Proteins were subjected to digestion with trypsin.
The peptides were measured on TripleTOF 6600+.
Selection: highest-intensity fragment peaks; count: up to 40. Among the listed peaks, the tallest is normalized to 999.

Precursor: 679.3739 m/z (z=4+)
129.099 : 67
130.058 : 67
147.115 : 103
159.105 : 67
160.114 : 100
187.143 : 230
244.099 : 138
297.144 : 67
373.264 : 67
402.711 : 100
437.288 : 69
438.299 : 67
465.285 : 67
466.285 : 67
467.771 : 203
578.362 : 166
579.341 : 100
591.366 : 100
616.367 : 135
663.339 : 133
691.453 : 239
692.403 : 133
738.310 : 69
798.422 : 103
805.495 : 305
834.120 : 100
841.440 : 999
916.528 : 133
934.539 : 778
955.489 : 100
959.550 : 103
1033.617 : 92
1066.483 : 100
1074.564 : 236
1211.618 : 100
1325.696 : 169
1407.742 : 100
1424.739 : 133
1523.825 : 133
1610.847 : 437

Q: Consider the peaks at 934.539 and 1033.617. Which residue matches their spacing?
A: The gap comes to 99.078. The residue that fits is valine (V), residue mass 99.068.

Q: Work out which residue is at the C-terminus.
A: Lysine, symbol K.

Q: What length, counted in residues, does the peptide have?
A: Residues: 24.

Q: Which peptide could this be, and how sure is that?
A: TIIHLINEVASVVNHDTEIENLLK
How sure: secure, 99%

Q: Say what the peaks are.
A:
* 147.115 = y1+
* 187.143 = y3++
* 437.288 = a4+
* 465.285 = b4+
* 467.771 = b8++
* 578.362 = b5+
* 616.367 = y5+
* 663.339 = y11++
* 691.453 = b6+
* 805.495 = b7+
* 834.120 = y22+++
* 841.440 = y15++
* 916.528 = b8-H2O+
* 934.539 = b8+
* 955.489 = y17++
* 959.550 = y8+
* 1033.617 = b9+
* 1074.564 = y9+
* 1211.618 = y10+
* 1325.696 = y11+
* 1424.739 = y12+
* 1523.825 = y13+
* 1610.847 = y14+

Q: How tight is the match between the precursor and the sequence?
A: The calculated m/z is 679.3735, so the error is +0.5 ppm.

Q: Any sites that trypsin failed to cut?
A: Missed cleavages: none.

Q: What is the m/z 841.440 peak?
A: The peak at m/z 841.440 comes from y15++, that is, the last 15 residues (ASVVNHDTEIENLLK), charge 2+.

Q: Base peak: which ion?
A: At m/z 841.440: y15++, corresponding to the last 15 residues (ASVVNHDTEIENLLK), charge 2+.